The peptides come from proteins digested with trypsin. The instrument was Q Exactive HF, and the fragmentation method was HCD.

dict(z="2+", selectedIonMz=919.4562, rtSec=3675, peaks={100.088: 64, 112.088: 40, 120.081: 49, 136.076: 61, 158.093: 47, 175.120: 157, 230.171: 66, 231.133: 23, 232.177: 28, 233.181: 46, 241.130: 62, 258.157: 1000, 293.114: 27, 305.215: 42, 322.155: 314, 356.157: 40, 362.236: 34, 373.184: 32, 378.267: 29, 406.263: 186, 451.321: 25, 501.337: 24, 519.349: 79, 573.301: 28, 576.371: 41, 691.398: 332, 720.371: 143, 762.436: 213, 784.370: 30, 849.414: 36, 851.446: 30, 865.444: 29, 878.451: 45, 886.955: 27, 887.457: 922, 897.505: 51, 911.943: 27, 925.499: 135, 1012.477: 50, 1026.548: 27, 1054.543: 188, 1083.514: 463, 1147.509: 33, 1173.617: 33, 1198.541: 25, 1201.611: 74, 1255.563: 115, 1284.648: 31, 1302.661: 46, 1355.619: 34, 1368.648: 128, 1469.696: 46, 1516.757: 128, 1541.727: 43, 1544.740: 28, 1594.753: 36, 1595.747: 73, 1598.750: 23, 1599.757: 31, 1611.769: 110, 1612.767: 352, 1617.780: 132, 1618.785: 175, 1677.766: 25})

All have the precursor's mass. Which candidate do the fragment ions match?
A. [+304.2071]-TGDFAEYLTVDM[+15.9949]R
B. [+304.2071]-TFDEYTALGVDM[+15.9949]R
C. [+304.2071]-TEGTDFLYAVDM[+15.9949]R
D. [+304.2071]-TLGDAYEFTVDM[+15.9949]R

D

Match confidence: 99%
What each peak is: 112.088: immonium R-NH3 | 120.081: immonium F | 136.076: immonium Y | 158.093: y1-NH3 | 175.120: y1 | 258.157: y2-CH4SO | 305.215: cleaved tag | 322.155: y2 | 373.184: y3-CH4SO | 378.267: a1 | 406.263: b1 | 501.337: b2-H2O | 519.349: b2 | 573.301: y5-CH4SO | 576.371: b3 | 691.398: b4 | 720.371: y6-CH4SO | 762.436: b5 | 784.370: y6 | 849.414: y7-CH4SO | 887.457: parent-CH4SO 2+ | 897.505: a6 | 925.499: b6 | 1012.477: y8-CH4SO | 1026.548: a7 | 1054.543: b7 | 1083.514: y9-CH4SO | 1147.509: y9 | 1173.617: a8 | 1198.541: y10-CH4SO | 1201.611: b8 | 1255.563: y11-CH4SO | 1284.648: b9-H2O | 1302.661: b9 | 1368.648: y12-CH4SO | 1516.757: b11